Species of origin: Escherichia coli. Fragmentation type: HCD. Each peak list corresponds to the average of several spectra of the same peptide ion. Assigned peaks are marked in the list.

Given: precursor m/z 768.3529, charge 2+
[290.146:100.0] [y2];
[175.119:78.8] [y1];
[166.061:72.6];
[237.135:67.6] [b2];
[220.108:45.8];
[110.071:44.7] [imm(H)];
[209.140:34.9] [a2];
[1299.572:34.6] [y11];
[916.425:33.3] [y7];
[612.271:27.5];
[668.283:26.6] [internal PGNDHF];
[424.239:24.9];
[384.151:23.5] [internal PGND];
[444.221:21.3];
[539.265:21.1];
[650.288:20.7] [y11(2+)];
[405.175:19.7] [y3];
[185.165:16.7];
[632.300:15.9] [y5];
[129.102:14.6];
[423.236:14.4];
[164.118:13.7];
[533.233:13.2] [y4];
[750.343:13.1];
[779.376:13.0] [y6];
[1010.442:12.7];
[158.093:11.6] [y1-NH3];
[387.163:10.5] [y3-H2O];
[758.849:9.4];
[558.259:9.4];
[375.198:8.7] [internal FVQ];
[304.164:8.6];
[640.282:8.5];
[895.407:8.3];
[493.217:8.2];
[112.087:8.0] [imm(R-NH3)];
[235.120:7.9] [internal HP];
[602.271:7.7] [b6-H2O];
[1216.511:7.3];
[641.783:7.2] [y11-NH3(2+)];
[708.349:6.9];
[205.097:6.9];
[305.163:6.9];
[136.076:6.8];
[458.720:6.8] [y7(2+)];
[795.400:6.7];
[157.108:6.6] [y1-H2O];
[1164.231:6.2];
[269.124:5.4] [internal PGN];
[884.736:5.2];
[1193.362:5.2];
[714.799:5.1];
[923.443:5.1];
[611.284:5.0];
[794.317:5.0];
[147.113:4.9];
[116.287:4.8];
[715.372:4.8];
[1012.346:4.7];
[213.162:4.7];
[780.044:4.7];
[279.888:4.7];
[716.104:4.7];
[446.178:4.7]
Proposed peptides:
1. VHPGNDHFVQN(deam)DR, almost certain
Modified residues: deamidation on N11
Chemical formula: C65H94N22O22
Calculated monoisotopic mass: 1534.6913 Da
Explained intensity: 56%
Bond coverage: 8 of 12
From protein: UPF0229 protein YeaH (yeaH, P76235)